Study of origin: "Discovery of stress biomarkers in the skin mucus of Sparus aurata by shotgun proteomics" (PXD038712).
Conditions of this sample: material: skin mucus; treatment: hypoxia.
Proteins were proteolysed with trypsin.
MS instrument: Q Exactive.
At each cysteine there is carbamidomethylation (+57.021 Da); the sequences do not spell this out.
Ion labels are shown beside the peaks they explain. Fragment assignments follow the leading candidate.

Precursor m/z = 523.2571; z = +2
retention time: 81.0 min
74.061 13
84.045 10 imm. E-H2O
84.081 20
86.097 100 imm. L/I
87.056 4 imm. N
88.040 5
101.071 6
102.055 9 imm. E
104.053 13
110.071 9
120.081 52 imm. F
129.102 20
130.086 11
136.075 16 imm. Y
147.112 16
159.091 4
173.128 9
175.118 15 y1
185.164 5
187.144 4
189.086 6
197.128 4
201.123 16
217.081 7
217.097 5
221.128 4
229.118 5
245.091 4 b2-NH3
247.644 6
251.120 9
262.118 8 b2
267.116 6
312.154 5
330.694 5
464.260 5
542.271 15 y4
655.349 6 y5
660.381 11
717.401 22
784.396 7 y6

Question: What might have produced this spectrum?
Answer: FNEIGYFR (prob. 99%)

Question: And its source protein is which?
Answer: STAM binding protein b (STAMBP, A0A671U357), residues 382 to 389.

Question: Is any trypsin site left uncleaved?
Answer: None were missed.

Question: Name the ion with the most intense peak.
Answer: Identity of m/z 86.097: imm. L/I - the immonium ion of leucine or isoleucine.